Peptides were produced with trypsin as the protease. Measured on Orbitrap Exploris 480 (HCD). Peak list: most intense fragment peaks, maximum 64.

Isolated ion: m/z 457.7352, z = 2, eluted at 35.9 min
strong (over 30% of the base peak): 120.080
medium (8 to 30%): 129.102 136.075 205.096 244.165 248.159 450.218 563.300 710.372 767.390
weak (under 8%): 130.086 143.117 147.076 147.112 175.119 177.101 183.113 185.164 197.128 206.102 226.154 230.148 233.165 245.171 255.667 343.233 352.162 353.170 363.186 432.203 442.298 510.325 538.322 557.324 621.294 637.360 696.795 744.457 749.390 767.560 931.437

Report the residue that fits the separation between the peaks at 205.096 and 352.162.
With a residue mass of 147.068, phenylalanine (F) matches the gap of 147.066.

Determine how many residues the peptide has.
Number of residues: 8.

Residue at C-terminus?
It is lysine (K).

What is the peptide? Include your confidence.
FGFISDTK
Reliability: 99%
Not ruled out: -

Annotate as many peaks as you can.
147.112 y1; 248.159 y2; 363.186 y3; 450.218 y4; 563.300 y5; 710.372 y6; 767.390 y7; 205.096 b2; 352.162 b3; 129.102 y1-18; 130.086 y1-17; 230.148 y2-18; 432.203 y4-18; 177.101 a2; 120.080 immonium F; 206.102 b2 13C

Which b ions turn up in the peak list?
b2 and b3.

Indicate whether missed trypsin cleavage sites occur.
No, none.